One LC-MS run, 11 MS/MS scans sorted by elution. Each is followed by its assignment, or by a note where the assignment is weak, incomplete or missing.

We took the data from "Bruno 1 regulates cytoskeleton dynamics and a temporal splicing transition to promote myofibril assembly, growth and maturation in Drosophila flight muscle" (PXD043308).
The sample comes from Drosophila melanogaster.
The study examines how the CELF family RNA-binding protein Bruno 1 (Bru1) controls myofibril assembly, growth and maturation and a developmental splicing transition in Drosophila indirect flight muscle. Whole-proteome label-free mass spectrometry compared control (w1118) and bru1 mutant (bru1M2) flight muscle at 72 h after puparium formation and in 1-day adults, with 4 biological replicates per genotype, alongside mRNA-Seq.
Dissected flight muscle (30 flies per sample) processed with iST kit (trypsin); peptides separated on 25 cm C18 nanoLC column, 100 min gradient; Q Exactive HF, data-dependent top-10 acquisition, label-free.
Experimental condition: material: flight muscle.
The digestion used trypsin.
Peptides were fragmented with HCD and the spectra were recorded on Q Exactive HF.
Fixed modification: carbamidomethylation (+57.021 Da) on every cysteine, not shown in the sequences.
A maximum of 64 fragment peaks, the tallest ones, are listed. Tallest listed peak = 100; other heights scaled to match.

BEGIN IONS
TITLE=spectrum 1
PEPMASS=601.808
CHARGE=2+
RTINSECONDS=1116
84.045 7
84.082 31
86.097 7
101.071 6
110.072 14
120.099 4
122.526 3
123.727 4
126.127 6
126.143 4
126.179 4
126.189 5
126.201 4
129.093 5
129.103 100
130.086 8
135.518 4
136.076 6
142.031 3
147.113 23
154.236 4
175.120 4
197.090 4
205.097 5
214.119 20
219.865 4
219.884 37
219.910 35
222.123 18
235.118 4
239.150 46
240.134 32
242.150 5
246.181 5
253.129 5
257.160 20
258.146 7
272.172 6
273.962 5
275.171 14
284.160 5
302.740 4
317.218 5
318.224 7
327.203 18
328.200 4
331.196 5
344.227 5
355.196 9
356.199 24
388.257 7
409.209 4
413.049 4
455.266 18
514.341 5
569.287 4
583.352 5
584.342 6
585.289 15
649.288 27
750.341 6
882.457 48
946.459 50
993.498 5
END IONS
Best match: KQPVTPEEM[+15.9949]K [65%] / something unlisted [35%]
Interpreted peaks: 147.113 is y1 +K, 649.288 is y5, 750.341 is y6 +T, 946.459 is y8 +PV, 257.160 is b2 +KQ, 129.103 is y1-H2O, 130.086 is y1-NH3, 585.289 is y5-CH4SO, 882.457 is y8-CH4SO, 239.150 is b2-H2O, 240.134 is b2-NH3, 84.045 is Imm-E-H2O, 84.082 is Imm-K-NH3, 101.071 is Imm-Q

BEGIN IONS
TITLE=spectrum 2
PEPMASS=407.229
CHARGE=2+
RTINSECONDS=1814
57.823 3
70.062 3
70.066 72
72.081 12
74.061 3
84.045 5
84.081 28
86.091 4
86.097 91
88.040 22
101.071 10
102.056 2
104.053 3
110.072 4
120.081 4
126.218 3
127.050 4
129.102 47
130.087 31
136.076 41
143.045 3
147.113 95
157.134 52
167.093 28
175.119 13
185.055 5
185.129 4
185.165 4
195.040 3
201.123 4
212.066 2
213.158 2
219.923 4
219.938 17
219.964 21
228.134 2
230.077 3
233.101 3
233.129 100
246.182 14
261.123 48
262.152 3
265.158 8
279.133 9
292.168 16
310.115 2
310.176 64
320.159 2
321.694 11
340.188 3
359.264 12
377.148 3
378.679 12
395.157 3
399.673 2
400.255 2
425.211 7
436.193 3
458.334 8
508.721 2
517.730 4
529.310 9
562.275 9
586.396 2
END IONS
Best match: unknown

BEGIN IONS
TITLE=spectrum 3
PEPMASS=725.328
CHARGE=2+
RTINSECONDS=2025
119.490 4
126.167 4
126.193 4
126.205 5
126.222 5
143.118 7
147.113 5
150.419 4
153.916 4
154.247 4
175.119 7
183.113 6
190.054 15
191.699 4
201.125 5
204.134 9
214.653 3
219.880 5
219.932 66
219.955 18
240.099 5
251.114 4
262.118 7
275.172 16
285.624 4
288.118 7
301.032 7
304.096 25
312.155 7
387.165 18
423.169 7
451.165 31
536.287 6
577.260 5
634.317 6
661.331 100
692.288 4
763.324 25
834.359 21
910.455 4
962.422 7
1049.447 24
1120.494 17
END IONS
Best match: unassigned

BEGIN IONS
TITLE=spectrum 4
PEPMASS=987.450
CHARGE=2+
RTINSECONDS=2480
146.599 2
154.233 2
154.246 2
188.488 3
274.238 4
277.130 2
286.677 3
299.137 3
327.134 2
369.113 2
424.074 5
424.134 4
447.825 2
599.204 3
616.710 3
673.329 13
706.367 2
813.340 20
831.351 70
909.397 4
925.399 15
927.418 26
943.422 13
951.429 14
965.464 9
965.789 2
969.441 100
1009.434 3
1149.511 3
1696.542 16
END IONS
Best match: unidentified

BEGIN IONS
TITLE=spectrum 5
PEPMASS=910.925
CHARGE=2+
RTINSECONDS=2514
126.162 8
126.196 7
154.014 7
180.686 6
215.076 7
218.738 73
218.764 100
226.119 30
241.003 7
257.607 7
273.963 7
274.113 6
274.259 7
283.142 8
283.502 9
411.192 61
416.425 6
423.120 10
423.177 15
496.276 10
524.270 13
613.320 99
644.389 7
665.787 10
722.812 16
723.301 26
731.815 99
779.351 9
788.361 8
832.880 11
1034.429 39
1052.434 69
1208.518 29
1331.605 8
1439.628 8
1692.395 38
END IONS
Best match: GVPQGGTTNHDGSPPTDIA [60%] / something unlisted [40%]
Interpreted peaks: 613.320 is y6, 1439.628 is y15, 832.880 is y17 2+ +PQ, 1208.518 is b13

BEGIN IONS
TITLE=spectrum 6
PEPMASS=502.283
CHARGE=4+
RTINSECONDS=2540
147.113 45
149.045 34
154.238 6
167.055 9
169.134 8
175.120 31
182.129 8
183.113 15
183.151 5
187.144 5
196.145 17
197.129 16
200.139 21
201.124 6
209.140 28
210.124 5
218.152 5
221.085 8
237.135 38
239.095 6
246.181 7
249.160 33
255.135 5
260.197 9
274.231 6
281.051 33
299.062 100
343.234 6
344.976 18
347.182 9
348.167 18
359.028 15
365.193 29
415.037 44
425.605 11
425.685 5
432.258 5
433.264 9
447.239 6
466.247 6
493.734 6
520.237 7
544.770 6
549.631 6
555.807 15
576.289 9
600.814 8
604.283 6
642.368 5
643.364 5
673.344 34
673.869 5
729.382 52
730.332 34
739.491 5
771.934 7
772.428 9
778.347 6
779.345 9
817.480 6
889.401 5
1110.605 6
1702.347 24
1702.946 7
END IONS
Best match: QVHVPVHVHYDRPVPVK [90%]
Mods: none | Intensity explained: 19%
Interpreted peaks: 147.113 is y1 +K, 246.181 is y2 +V, 343.234 is y3 +P, 1110.605 is y9, 555.807 is y9 2+, 673.869 is y11 2+ +HV, 771.934 is y13 2+ +PV, 365.193 is b3 +QVH, 210.124 is b2-H2O, 347.182 is b3-H2O, 348.167 is b3-NH3, 447.239 is b4-NH3, 642.368 is b6-H2O, 200.139 is a2

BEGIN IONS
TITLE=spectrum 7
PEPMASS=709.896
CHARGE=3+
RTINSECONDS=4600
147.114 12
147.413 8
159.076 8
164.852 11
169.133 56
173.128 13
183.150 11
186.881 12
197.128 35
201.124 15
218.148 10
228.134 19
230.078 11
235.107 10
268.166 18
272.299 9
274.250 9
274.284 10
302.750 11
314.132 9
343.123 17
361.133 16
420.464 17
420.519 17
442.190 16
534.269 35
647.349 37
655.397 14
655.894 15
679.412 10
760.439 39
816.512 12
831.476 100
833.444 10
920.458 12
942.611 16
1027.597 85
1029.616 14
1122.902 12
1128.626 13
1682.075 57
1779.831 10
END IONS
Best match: unassigned

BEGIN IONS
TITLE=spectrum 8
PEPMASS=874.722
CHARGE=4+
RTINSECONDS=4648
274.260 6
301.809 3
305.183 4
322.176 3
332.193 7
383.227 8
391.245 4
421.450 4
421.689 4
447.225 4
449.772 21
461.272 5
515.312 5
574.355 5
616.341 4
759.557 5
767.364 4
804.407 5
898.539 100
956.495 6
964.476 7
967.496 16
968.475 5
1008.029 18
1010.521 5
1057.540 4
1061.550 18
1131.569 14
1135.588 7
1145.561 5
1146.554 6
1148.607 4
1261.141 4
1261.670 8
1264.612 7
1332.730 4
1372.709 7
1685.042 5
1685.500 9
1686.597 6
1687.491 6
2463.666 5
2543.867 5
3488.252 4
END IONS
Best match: no confident match

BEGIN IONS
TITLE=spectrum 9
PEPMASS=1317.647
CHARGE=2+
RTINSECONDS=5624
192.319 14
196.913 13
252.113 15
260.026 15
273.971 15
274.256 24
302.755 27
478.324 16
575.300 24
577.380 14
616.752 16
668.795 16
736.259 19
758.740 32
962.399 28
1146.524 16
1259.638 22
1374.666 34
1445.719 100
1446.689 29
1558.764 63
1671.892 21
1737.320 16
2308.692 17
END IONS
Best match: not identified

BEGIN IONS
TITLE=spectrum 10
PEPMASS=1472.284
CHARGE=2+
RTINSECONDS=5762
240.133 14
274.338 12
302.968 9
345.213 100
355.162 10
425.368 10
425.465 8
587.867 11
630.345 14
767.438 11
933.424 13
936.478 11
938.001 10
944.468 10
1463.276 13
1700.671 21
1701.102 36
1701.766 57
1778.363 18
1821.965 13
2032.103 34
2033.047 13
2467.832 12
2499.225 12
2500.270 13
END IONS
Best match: none found

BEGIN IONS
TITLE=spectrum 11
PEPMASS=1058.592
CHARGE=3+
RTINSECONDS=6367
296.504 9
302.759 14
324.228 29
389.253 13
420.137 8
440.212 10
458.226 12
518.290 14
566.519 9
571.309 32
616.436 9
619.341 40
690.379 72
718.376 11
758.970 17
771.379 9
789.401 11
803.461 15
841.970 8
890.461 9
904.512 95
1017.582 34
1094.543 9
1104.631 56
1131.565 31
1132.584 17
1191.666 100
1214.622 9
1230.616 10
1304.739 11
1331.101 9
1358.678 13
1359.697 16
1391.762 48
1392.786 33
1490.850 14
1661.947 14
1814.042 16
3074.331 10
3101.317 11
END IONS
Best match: unknown